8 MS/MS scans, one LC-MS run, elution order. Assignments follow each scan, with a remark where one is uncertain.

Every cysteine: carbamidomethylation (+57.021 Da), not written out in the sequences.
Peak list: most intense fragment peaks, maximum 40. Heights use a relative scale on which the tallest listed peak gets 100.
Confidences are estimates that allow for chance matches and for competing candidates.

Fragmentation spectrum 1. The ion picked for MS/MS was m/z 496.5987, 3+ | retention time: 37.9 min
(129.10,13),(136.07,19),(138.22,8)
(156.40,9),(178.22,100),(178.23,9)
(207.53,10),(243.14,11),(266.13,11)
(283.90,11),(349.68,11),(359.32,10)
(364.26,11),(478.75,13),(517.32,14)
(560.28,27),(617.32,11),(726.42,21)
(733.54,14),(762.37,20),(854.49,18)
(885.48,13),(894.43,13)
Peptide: LK[GG]EIQTTQQER
Reliability: 0.90
Lower-ranked matches: none
Calculated mass: 1486.7740 Da
Mass error: +0.2 ppm
Protein's organism: Homo sapiens
Precursor neutral mass: 1486.774 Da
Residues whose order the peaks leave open: L1-E3, I4-Q5, Q8-R11
Peak annotations: 560.28 [y4]; 726.42 [b5]; 762.37 [y6]; 243.14 [b3++]

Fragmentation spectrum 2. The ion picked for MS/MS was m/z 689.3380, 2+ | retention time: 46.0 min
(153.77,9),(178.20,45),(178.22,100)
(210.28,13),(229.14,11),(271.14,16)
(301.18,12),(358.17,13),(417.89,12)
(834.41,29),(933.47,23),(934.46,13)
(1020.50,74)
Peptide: DK[GG]SVTDSVMGPK
Reliability: 0.90
Lower-ranked matches: none
Calculated mass: 1376.6606 Da
Mass error: +0.6 ppm
Protein's organism: Homo sapiens
Precursor neutral mass: 1376.661 Da
Residues whose order the peaks leave open: D1-K2, T5-M9, G10-K12
Peak annotations: 1020.50 [y10]; 834.41 [y8]; 933.47 [y9]; 358.17 [b2]; 301.18 [y3]

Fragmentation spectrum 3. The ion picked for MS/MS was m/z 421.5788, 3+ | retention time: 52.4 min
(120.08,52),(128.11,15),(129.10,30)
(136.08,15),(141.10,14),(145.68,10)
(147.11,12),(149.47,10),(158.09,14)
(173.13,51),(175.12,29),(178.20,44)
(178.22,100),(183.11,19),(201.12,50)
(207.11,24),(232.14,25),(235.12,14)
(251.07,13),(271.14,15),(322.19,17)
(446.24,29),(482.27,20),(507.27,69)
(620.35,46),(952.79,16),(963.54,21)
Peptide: VTVTK[GG]LGQFR
Reliability: 0.99
Lower-ranked matches: none
Calculated mass: 1261.7143 Da
Mass error: +0.2 ppm
Protein's organism: Homo sapiens
Precursor neutral mass: 1261.715 Da
Residues whose order the peaks leave open: V1-T2, T4-K5, G7-Q8
Peak annotations: 507.27 [y4]; 120.08 [imm. F]; 173.13 [a2]; 201.12 [b2]; 620.35 [y5]; 446.24 [internal LGQF]; 175.12 [y1]; 963.54 [y7]; 482.27 [y7++]; 183.11 [b2-H2O]; 322.19 [y2]; 158.09 [y1-NH3]

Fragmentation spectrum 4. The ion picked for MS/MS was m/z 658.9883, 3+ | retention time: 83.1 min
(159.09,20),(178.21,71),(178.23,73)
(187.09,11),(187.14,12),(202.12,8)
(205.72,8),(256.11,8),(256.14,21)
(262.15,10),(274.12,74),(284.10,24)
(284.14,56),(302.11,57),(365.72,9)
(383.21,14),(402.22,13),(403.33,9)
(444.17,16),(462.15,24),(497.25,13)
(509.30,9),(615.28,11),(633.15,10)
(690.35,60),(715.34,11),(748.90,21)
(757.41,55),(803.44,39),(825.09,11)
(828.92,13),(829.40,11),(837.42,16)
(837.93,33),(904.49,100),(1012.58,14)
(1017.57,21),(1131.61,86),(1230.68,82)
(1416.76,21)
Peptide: DWCPWVNITLGK[GG]ESR
Reliability: 0.99
Lower-ranked matches: none
Calculated mass: 1973.9418 Da
Mass error: +0.7 ppm
Protein's organism: Homo sapiens
Precursor neutral mass: 1973.943 Da
Residues whose order the peaks leave open: D1-W2, G11-E13, S14-R15
Peak annotations: 904.49 [y7]; 1131.61 [y9]; 1230.68 [y10]; 274.12 [a2]; 690.35 [y5]; 302.11 [b2]; 284.14 [internal PW]; 757.41 [y12++]; 803.44 [y6]; 462.15 [b3]; 284.10 [b2-H2O]; 256.14 [internal PW-CO]; 748.90 [y12-NH3++]; 1416.76 [y11]; 1017.57 [y8]; 159.09 [imm. W]; 837.42 [y13++]; 444.17 [internal WCP]; 383.21 [internal PWV]; 402.22 [y6++]; 497.25 [internal PWVN]; 828.92 [y13-NH3++]; 262.15 [y2]

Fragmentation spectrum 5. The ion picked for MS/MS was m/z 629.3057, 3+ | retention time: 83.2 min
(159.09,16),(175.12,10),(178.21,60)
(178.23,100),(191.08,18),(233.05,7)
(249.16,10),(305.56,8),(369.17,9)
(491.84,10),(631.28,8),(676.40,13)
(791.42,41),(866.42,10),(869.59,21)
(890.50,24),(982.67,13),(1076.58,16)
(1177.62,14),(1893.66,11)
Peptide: SMEDFVTWVDSSK[GG]IK
Reliability: 0.80
Lower-ranked matches: SMEDFVTWVDSSKIK[GG] (0.05)
Same sequence; the site is what is uncertain.
Protein's organism: Homo sapiens
Precursor neutral mass: 1884.895 Da
Peak annotations (best match): 791.42 [y6]; 890.50 [y7]; 191.08 [a2]; 159.09 [imm. W]; 1076.58 [y8]; 1177.62 [y9]; 676.40 [y5]

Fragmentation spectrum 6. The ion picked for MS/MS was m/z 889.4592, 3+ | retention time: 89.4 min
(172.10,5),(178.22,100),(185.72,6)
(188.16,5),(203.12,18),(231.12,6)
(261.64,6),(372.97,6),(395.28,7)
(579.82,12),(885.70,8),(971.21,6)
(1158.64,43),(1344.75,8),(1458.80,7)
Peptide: MVADLVENSYSISVPIFK[GG]QFHK
Reliability: 0.55
Lower-ranked matches: none
Precursor neutral mass: 2665.356 Da
Peak annotations: 1158.64 [y8]; 203.12 [a2]; 579.82 [y8++]; 1344.75 [y10]; 231.12 [b2]

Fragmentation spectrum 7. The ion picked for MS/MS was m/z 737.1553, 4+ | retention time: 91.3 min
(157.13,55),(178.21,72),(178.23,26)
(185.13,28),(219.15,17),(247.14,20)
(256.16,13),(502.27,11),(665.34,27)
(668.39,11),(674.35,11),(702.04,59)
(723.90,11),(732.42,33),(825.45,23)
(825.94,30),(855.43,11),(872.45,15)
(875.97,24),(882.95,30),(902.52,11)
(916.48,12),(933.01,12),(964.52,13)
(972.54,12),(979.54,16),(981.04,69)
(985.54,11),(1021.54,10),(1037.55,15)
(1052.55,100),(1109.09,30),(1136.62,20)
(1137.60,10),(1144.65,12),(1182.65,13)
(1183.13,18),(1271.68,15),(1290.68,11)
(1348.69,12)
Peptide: VFAIQDPTLPLTSYKQELEELK[GG]IR
Reliability: 0.65
Lower-ranked matches: VFAIQDPTLPLTSYK[GG]QELEELKIR (0.20)
Same sequence; the site is what is uncertain.
Protein's organism: Homo sapiens
Precursor neutral mass: 2944.592 Da
Peak annotations (best match): 981.04 [y15++]; 825.94 [y12++ isotope]; 875.97 [y13++]; 825.45 [y12++]; 1136.62 [y18++]; 247.14 [b2]; 219.15 [a2]; 872.45 [b8]; 1271.68 [y9]; 972.54 [y15-NH3++]; 985.54 [b9]; 674.35 [b6]; 855.43 [b8-NH3]

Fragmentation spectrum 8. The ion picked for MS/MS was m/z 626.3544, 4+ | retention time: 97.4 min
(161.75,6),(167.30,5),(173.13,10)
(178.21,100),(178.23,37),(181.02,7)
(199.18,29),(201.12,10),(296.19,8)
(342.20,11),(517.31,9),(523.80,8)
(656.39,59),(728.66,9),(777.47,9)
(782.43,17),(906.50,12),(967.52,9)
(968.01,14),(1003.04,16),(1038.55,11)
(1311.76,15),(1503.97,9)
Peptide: ILSLAAEK[GG]TADKLQEFLQTLR
Reliability: 0.50
Lower-ranked matches: ILSLAAEKTADK[GG]LQEFLQTLR (0.40)
Same sequence; the site is what is uncertain.
Protein's organism: Homo sapiens
Precursor neutral mass: 2501.388 Da
Peak annotations (best match): 199.18 [a2]; 1003.04 [y16++]; 906.50 [y7]; 1038.55 [y17++]; 517.31 [y4]; 777.47 [y6]; 967.52 [y15++]; 296.19 [b3-H2O]

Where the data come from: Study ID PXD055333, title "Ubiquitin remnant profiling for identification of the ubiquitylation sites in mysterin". Species of origin: Homo sapiens. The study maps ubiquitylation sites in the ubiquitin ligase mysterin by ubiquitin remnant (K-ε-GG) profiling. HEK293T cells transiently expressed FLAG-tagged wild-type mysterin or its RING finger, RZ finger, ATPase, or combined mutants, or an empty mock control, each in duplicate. Recorded for this sample: strain: HEK293T; material: cells; genotype: mysterin RING finger mutant (H4014N) overexpression; extract: K-ε-GG ubiquitin remnant peptide enrichment. The peptides result from digestion with trypsin. Instrument: Orbitrap Fusion Lumos, HCD.